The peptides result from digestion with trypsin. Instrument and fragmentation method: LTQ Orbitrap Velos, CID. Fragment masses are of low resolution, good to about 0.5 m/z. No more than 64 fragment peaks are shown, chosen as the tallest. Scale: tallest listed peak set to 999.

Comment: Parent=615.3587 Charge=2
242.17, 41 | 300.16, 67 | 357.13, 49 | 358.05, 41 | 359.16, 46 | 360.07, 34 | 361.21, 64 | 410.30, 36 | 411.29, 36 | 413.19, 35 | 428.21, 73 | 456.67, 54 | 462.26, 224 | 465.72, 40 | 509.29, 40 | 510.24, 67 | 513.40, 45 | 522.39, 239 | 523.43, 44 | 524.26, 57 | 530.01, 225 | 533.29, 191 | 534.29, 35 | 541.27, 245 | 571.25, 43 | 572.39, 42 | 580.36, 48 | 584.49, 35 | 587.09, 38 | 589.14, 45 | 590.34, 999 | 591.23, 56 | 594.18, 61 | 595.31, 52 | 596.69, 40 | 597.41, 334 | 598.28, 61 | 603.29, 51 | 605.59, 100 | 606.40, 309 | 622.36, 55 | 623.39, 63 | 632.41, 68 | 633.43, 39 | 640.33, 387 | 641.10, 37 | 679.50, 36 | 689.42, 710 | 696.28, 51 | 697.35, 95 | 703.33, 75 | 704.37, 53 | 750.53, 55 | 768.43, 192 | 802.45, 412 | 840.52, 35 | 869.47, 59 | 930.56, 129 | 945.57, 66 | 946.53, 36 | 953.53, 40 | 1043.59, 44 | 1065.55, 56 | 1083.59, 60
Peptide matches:
  GELQLVGATTIK	very high, 99%
PTMs: none
Formula: C54H96N14O18
Monoisotopic mass: 1228.7027 Da
Mass error: +0.1 ppm
Matched intensity: 69%
Bond coverage: 9 of 11
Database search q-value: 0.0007
Observed mass: 1228.703 Da
Order taken from the database: G1-E2, T10-I11
Fragment annotation:
m/z 361.21: y3 +TIK
m/z 462.26: y4 +T
m/z 533.29: y5 +A
m/z 590.34: y6 +G
m/z 689.42: y7 +V
m/z 802.45: y8 +L
m/z 930.56: y9 +Q
m/z 465.72: y9^2+
m/z 1043.59: y10 +L
m/z 522.39: y10^2+
m/z 300.16: b3 +GEL
m/z 428.21: b4 +Q
m/z 541.27: b5 +L
m/z 640.33: b6 +V
m/z 697.35: b7 +G
m/z 768.43: b8 +A
m/z 869.47: b9 +T
m/z 1083.59: b11 +TI
m/z 242.17: y2-H2O
m/z 524.26: b5-NH3
m/z 622.36: b6-H2O
m/z 623.39: b6-NH3
m/z 953.53: b10-NH3
m/z 1065.55: b11-H2O
m/z 606.40: parent-H2O^2+
m/z 534.29: y5 13C
m/z 591.23: y6 13C